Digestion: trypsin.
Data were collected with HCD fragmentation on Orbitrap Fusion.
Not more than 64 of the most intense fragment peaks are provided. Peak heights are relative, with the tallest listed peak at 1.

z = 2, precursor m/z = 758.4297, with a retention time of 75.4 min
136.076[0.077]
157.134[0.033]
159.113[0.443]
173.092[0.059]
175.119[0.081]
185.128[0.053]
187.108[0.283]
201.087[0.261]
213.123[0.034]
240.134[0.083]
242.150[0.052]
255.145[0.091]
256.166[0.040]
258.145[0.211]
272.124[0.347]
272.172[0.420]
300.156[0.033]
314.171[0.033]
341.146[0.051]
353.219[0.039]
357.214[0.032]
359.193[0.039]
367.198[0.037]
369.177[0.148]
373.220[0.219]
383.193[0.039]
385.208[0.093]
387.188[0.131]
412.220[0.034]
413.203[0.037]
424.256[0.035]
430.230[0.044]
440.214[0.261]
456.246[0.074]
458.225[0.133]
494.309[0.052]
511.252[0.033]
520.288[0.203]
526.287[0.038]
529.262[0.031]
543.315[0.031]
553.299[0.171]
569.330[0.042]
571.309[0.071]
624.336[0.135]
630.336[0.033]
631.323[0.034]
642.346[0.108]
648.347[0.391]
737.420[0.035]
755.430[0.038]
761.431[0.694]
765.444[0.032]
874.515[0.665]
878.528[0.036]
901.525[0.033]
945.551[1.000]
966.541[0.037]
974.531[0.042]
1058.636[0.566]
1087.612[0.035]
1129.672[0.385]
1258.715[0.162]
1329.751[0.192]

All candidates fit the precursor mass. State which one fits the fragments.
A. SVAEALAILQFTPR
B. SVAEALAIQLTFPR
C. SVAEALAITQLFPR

A
b and y ions with a match: 19 for A, 17 for B and 16 for C.

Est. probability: 99%
What each peak is:
y1: 175.119
y2: 272.172
y3: 373.220
y4: 520.288
y5: 648.347
y6: 761.431
y7: 874.515
y8: 945.551
y9: 1058.636
y10: 1129.672
y11: 1258.715
y12: 1329.751
b2: 187.108
b3: 258.145
b4: 387.188
b5: 458.225
b6: 571.309
b7: 642.346
b8: 755.430
y2-NH3: 255.145
y5-H2O: 630.336
y5-NH3: 631.323
b3-H2O: 240.134
b4-H2O: 369.177
b5-H2O: 440.214
b6-H2O: 553.299
b7-H2O: 624.336
b8-H2O: 737.420
a2: 159.113
a4: 359.193
a5: 430.230
a6: 543.315
int(AL-CO): 157.134
int(AE-CO): 173.092
int(AL): 185.128
int(AE): 201.087
int(LQ): 242.150
int(ALA): 256.166
int(AEA): 272.124
int(VAE): 300.156
int(EAL): 314.171
int(AEAL): 385.208